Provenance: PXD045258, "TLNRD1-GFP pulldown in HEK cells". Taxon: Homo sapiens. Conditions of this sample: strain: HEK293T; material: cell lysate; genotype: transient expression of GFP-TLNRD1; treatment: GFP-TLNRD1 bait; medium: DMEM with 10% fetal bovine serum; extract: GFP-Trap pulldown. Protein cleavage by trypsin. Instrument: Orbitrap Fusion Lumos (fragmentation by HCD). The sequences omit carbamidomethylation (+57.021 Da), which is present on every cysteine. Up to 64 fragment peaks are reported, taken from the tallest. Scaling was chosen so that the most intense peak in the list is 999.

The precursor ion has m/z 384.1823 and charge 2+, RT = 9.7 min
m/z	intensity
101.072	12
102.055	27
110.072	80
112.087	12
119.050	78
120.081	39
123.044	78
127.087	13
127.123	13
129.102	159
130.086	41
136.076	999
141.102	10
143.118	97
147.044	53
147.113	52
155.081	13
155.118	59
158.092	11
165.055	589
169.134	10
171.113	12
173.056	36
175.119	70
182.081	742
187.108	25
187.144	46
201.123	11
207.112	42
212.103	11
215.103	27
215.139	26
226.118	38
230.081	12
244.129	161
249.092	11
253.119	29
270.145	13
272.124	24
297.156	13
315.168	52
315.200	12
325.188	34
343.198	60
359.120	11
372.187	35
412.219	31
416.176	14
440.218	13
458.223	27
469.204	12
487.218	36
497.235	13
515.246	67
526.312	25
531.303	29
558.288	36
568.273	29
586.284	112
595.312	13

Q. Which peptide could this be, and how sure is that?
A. KDVDGAY
Certainty: 0.95
Runners-up: none in contention

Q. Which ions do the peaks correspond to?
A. immonium Y = 136.076 | internal-DG = 173.056 | y1 = 182.081 | internal-DV-CO = 187.108 | internal-DV = 215.103 | b2-H2O = 226.118 | b2 = 244.129 | y2 = 253.119 | internal-VDG = 272.124 | a3 = 315.200 | b3-H2O = 325.188 | b3 = 343.198 | b4-H2O = 440.218 | b4 = 458.223 | b5-H2O = 497.235 | b5 = 515.246 | a6 = 558.288 | b6-H2O = 568.273 | b6 = 586.284

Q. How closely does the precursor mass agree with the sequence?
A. Against the calculated m/z of 384.1821, the error is +0.4 ppm.